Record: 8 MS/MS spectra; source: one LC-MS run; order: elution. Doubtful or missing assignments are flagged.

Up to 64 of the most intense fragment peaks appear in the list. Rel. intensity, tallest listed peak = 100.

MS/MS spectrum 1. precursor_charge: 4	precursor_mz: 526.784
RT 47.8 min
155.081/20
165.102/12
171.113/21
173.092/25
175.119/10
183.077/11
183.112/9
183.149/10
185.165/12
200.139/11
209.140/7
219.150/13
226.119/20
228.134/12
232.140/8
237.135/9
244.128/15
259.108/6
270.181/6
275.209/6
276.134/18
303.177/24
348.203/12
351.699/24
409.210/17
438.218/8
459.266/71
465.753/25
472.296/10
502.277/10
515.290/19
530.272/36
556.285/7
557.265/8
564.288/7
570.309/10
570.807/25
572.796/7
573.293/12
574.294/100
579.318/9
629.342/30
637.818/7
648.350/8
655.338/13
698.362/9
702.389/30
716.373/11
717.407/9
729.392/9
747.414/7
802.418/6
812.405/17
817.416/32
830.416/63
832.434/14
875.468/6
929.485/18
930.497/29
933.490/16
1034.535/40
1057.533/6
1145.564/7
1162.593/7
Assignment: unidentified

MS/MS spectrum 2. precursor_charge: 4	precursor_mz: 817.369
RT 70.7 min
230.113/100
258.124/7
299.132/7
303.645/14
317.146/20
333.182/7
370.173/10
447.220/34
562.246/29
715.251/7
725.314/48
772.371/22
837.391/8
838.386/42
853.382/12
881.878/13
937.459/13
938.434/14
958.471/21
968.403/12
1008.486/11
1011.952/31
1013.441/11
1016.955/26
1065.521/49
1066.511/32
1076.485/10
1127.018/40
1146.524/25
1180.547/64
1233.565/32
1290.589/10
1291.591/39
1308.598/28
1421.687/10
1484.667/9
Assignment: no confident match

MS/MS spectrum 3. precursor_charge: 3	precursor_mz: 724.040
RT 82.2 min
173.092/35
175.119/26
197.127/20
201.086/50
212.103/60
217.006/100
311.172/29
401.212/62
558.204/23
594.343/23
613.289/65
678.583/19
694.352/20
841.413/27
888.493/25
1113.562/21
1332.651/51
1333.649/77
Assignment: unidentified

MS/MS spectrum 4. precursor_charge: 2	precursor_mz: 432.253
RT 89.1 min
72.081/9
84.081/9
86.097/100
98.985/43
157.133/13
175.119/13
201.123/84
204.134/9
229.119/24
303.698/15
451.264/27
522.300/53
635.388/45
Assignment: not identified

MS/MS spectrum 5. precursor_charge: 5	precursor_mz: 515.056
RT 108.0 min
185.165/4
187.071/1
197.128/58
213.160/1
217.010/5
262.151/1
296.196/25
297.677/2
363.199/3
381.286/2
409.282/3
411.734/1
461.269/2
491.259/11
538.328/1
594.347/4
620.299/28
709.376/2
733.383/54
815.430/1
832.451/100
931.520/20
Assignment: no confident match

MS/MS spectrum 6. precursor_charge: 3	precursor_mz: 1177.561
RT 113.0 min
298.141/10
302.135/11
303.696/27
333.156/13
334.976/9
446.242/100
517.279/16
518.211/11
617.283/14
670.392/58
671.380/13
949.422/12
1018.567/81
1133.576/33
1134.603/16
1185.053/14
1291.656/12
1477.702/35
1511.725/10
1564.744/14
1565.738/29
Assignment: none found

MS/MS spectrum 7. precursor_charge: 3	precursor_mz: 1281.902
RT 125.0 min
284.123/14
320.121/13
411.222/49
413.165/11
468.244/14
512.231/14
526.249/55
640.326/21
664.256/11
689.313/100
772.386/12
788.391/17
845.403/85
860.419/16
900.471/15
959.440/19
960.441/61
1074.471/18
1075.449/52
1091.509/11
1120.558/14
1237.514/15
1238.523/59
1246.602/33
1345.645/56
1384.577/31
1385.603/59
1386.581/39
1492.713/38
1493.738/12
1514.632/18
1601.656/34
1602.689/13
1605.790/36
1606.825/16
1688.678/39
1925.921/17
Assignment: no peptide assigned

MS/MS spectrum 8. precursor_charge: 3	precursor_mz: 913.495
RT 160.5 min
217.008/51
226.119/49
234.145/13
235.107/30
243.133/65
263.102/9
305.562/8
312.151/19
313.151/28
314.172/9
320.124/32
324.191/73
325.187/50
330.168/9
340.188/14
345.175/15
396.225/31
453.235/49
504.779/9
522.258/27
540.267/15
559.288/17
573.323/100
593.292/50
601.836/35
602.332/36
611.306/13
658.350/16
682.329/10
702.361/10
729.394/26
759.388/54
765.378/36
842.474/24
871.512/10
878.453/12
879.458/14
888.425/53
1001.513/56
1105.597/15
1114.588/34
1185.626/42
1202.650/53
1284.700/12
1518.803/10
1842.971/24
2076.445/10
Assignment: unassigned

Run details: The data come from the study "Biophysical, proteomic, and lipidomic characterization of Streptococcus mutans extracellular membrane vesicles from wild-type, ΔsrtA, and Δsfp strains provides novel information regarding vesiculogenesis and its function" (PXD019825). Derived from Streptococcus mutans serotype C. The sample: material: cytoplasmic membrane; medium: Terleckyj defined medium; genotype: sfp deletion. Cleavage enzyme: trypsin. Run on Q Exactive HF.